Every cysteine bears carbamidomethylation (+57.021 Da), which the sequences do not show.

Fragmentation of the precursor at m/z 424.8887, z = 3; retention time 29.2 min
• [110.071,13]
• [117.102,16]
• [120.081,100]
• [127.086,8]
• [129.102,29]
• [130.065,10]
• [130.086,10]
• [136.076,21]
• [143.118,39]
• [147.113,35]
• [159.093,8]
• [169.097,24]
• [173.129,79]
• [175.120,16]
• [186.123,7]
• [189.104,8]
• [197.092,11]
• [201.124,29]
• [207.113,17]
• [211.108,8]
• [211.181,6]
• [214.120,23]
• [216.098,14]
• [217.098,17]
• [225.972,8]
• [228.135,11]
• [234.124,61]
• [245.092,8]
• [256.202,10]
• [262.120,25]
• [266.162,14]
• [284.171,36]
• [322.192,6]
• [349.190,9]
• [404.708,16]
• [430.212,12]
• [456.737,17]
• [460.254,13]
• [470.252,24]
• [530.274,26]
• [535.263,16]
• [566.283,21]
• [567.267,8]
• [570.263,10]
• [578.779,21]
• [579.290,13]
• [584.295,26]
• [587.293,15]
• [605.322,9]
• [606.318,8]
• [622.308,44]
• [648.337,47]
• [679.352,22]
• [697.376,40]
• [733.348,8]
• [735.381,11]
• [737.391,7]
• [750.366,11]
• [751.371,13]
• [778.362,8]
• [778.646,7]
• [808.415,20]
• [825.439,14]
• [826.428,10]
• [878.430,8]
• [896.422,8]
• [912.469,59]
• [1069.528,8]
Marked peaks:
147.113: y(1) +K
284.171: y(2) +H
470.252: y(3) +W
584.295: y(4) +N
697.376: y(5) +L
349.190: y(5)^2+
825.439: y(6) +Q
912.469: y(7) +S
456.737: y(7)^2+
530.274: y(8)^2+ +F
587.293: y(9)^2+ +N
214.120: b(2) +VN
129.102: y(1)-18
130.086: y(1)-17
266.162: y(2)-18
566.283: y(4)-18
567.267: y(4)-17
808.415: y(6)-17
404.708: y(6)-17^2+
578.779: y(9)-17^2+
197.092: b(2)-17
430.212: b(4)-18
186.123: a(2)
216.098: internal SQ
228.135: internal LN
234.124: internal NF-28
262.120: internal NF
110.071: immonium H
120.081: immonium F
159.093: immonium W
Leading candidate: VNFSQLNWHK 99%
Modified residues: none | Intensity explained: 54% | Backbone bonds with an ion: 9 of 9

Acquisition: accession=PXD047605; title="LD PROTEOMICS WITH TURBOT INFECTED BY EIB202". Origin (species): Scophthalmus maximus. Sample conditions: material: liver lipid droplets; time: 48 hours post-injection; treatment: PBS injection (control). Digestion: trypsin. Instrument = Q Exactive HF; fragmentation = HCD.